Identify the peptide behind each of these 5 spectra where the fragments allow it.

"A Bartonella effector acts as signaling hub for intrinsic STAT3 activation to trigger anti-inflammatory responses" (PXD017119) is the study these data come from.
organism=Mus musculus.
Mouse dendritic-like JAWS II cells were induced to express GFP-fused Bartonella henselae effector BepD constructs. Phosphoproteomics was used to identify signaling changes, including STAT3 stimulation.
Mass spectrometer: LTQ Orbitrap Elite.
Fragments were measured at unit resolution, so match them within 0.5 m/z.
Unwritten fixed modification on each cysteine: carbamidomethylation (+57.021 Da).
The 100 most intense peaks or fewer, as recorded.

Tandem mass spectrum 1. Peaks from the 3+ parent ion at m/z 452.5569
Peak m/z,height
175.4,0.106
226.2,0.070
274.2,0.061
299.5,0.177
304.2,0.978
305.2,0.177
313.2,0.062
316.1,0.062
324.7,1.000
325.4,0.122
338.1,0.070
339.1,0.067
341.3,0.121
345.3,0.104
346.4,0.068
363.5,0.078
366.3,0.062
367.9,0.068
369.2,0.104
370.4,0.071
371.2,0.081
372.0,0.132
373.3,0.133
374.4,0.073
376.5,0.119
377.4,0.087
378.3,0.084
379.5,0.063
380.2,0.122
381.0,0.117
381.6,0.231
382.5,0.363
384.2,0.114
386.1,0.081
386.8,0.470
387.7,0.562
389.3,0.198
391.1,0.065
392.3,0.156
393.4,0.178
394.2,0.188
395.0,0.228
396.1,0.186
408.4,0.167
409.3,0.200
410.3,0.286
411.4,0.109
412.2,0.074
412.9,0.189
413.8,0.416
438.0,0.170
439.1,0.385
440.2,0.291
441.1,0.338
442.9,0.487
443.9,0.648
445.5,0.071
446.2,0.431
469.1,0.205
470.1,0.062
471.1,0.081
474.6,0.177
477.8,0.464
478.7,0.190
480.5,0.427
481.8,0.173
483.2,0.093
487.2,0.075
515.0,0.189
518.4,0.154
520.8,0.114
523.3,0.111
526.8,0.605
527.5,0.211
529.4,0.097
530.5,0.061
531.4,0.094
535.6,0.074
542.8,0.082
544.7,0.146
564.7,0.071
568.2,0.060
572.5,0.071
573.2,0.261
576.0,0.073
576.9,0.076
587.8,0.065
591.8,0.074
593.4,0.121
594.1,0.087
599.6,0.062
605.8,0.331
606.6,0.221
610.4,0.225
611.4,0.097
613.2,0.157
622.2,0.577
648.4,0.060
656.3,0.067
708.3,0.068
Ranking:
1) LGKT[Phospho]VETKDER: very likely
2) LGKTVET[Phospho]KDER: long shot
Same sequence; the site is what is uncertain.
Modifications: phosphorylation on T4; Formula: C53H95N16O23P
Ion assignments for the first candidate: y2 (304.2); y5 (648.4); y5^2 (324.7); y6^2 (389.3); y7^2 (439.1); y8^2 (529.4); y9^2 (593.4); y10^2 (622.2); b6 (708.3); b9^2 (526.8); b9-H3PO4^2 (477.8)

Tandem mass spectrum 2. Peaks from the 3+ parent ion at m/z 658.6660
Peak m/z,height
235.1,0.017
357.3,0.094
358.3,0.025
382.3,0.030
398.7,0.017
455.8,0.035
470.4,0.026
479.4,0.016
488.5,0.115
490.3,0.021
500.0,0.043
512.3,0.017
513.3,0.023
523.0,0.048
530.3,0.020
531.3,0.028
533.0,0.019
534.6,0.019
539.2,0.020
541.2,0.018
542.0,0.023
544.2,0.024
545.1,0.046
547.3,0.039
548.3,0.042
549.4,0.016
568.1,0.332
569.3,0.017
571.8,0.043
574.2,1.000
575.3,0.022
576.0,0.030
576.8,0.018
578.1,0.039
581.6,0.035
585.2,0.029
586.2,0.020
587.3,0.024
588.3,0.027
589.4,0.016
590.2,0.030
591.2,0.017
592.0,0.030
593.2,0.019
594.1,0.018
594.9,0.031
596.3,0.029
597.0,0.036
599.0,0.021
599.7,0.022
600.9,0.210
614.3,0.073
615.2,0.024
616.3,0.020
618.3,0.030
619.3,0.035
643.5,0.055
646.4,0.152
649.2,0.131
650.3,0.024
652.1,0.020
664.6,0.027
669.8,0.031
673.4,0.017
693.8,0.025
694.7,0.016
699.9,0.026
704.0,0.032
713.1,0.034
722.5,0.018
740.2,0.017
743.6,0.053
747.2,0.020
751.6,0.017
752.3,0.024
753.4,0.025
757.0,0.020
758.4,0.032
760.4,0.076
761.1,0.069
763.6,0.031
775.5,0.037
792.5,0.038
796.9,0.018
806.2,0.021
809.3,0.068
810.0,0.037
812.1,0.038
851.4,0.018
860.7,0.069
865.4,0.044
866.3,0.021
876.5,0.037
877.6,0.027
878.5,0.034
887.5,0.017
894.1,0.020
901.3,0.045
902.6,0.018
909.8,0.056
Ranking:
1) GVPHSASPVS[Phospho]PDGVHIPLK: near certain
Modifications: phosphorylation on S10; Formula: C85H137N24O28P
Ion assignments: y3 (357.3); y4 (470.4); y7 (763.6); y8 (878.5); y9^2 (488.5); y17-H2O^3 (600.9); b15-H3PO4^2 (704.0); b16-H3PO4^2 (760.4); b18-H3PO4^2 (865.4); y17-H3PO4^3 or y16^3 (574.2); y3 M+1 (358.3)

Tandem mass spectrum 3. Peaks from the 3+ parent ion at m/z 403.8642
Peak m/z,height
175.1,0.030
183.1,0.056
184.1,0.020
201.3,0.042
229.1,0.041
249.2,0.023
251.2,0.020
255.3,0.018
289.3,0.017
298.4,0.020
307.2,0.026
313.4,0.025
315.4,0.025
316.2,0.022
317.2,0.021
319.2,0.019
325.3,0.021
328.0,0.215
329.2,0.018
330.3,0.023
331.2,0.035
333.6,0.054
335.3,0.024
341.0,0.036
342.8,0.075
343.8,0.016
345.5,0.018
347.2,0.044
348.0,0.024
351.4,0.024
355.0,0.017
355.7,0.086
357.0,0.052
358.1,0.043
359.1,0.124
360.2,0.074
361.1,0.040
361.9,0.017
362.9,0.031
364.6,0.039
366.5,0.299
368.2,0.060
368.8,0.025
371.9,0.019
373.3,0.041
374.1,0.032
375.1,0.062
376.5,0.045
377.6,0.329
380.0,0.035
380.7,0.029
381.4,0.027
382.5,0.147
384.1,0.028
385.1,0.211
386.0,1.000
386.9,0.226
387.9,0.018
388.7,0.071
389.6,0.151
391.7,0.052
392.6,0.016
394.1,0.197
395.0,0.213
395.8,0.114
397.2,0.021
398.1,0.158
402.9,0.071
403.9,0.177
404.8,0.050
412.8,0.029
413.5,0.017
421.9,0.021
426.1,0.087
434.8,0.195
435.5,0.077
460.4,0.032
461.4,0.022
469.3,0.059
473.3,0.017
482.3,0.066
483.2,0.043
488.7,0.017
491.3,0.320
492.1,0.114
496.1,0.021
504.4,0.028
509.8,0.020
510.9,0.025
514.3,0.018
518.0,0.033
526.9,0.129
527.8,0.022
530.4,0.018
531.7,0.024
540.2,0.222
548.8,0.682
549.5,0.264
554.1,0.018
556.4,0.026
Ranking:
1) ELVTDPQS[Phospho]LK: toss-up
2) ELVT[Phospho]DPQSLK: toss-up
Same sequence; the site is what is uncertain.
Ion assignments for the first candidate: y7^2 (434.8); b6^2 (328.0); y7-H3PO4^2 (386.0); precursor-H2O^3 (398.1)

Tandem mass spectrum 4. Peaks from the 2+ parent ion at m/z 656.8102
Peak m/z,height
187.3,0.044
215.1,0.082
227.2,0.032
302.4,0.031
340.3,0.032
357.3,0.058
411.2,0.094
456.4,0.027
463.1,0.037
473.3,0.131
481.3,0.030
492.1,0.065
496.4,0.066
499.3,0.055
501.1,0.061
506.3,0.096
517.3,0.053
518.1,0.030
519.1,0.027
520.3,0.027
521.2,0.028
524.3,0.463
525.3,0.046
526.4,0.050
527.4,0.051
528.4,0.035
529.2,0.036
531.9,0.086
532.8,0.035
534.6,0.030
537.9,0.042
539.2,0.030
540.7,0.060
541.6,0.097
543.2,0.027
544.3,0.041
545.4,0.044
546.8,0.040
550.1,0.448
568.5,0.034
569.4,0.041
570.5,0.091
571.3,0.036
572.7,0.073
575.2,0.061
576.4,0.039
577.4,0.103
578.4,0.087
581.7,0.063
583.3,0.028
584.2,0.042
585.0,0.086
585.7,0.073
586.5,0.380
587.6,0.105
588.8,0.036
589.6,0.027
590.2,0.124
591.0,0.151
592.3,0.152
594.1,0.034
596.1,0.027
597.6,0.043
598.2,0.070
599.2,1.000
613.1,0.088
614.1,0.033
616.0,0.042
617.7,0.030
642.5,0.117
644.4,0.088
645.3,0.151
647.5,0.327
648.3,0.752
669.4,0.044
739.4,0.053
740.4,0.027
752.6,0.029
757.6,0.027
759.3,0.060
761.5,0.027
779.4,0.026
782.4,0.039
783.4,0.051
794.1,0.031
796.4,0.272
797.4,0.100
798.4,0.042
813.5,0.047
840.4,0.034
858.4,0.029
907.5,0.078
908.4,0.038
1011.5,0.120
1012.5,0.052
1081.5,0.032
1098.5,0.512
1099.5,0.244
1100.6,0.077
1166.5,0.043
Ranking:
1) TLSSQGNTS[Phospho]PLK: very likely
2) TLSSQGNT[Phospho]SPLK: long shot
Same sequence; the site is what is uncertain.
Modifications: phosphorylation on S9; Formula: C51H90N15O23P
Ion assignments for the first candidate: y3 (357.3); y4 (524.3); y6 (739.4); y7 (796.4); y9 (1011.5); y10 (1098.5); y10^2 (550.1); b2 (215.1); b5 (517.3); b11 (1166.5); y3-NH3 (340.3); y5-H3PO4 (527.4); y7-NH3 (779.4); y8-NH3 (907.5); y10-NH3 (1081.5); b5-H2O (499.3); b9-H3PO4 (858.4); a2 (187.3); y4-H2O or y9^2 (506.3); precursor-H2O^2 (648.3); y4 M+1 (525.3); y6 M+1 (740.4); y7 M+1 (797.4); y8-NH3 M+1 (908.4); y9 M+1 (1012.5); y10 M+1 (1099.5)

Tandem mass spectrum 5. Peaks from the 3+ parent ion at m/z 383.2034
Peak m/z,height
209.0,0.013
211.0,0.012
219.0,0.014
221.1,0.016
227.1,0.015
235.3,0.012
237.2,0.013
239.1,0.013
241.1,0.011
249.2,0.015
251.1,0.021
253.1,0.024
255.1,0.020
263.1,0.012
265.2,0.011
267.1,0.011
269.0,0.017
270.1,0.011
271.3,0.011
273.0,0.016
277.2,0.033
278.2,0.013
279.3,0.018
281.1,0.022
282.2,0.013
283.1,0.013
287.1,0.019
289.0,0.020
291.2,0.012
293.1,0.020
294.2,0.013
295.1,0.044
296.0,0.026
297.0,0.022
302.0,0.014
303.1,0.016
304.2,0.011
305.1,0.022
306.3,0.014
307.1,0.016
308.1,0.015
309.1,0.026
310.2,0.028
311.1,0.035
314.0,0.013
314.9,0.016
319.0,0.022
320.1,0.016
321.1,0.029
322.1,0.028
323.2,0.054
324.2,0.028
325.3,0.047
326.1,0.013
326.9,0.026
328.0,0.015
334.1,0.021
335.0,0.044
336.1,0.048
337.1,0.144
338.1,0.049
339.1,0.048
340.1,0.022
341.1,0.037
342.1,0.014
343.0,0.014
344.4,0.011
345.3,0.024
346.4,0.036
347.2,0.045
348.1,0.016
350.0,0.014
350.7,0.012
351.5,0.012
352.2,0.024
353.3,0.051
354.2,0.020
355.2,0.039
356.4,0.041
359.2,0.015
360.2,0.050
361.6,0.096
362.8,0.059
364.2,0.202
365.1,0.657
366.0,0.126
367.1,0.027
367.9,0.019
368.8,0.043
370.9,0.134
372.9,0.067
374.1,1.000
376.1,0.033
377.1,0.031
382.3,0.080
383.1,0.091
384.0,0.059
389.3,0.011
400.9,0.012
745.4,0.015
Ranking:
1) LHIS[Phospho]LSLER: long shot
2) LHISLS[Phospho]LER: long shot
Same sequence; the site is what is uncertain.
Ion assignments for the first candidate: b2 (251.1); b3 (364.2); b7-H3PO4^2 (374.1)